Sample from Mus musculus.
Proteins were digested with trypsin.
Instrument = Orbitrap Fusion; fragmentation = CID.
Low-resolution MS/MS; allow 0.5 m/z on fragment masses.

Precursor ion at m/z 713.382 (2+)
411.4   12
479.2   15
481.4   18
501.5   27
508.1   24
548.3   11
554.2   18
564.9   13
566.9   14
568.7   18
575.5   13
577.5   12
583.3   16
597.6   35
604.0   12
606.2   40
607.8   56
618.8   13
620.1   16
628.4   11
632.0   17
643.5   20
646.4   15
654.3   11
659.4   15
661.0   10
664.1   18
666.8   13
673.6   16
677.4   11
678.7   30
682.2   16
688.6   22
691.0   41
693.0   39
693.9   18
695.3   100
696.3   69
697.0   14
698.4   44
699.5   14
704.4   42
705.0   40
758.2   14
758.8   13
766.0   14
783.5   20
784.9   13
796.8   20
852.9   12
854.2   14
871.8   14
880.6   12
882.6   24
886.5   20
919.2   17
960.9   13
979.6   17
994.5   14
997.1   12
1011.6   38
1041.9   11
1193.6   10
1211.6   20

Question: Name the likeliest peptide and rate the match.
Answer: ITSLEVENQNLR[Label:13C(6)15N(4)]
Confidence: confident
Not ruled out: none found

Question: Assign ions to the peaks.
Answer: b6 at 643.5, y5 at 654.3, precursor-H2O 2+ at 704.4, y6 at 783.5, y7 at 882.6, b8 at 886.5, y8-NH3 at 994.5, y8 at 1011.6, y10 at 1211.6

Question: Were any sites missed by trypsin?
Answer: No missed cleavages.

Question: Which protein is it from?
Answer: Elongation factor 1-delta (Eef1d, P57776), residues 84 to 95.